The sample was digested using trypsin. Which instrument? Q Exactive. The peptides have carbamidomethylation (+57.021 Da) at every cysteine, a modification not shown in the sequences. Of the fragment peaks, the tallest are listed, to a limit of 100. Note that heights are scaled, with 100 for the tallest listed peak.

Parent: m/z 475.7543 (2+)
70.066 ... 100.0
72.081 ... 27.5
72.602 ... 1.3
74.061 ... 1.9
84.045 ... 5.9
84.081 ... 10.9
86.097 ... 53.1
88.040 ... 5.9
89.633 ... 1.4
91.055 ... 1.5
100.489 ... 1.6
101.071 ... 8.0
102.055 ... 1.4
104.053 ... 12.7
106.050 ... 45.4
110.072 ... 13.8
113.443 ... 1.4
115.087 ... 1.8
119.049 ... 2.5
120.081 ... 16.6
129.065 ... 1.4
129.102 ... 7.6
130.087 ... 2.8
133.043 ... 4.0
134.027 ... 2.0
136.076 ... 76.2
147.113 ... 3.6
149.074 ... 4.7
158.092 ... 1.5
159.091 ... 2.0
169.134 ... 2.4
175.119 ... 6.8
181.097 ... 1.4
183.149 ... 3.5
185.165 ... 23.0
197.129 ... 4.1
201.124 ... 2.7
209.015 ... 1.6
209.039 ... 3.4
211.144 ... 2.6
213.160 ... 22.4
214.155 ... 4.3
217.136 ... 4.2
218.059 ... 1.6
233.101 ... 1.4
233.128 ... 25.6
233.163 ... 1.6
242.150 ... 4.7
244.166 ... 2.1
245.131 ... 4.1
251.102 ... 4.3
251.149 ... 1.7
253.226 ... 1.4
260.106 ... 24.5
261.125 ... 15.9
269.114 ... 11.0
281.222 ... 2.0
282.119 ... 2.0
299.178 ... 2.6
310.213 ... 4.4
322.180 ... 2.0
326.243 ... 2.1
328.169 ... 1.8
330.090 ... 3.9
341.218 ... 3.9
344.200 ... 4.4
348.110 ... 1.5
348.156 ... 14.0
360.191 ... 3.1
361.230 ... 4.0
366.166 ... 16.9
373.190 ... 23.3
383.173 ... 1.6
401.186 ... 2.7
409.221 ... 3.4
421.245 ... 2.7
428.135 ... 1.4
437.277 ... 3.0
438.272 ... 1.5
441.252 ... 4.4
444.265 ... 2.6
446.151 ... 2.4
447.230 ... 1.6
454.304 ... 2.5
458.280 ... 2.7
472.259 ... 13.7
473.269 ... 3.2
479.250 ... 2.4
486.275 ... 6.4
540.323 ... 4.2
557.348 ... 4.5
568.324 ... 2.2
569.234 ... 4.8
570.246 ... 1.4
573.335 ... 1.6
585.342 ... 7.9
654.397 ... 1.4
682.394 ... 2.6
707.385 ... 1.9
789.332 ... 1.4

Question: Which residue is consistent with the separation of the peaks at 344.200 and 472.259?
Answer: The interval measures 128.059 and matches glutamine (Q), residue mass 128.059.

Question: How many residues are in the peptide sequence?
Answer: 8 amino acid residues.

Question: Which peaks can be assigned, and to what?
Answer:
106.05 → y(1)
269.11 → y(2)
366.17 → y(3)
479.25 → y(4)
213.16 → b(2)
344.20 → b(3)
472.26 → b(4)
585.34 → b(5)
682.39 → b(6)
88.04 → y(1)-H2O
251.10 → y(2)-H2O
348.16 → y(3)-H2O
185.17 → a(2)
444.27 → a(4)
557.35 → a(5)
654.40 → a(6)
183.15 → LP-CO internal
211.14 → LP internal
214.16 → QL-CO internal
217.14 → LM-CO internal
233.13 → PY-CO internal
242.15 → QL internal
245.13 → LM internal
260.11 → MQ internal
261.13 → PY internal
373.19 → LMQ internal
486.28 → LMQL internal
70.07 → imm(P)
72.08 → imm(V)
84.05 → imm(Q-NH3)
86.10 → imm(L/I)
101.07 → imm(Q)
104.05 → imm(M)
136.08 → imm(Y)

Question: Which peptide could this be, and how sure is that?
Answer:
1. VLMQLPYS: near certain, 98%

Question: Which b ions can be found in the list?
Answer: b2, b3, b4, b5 and b6.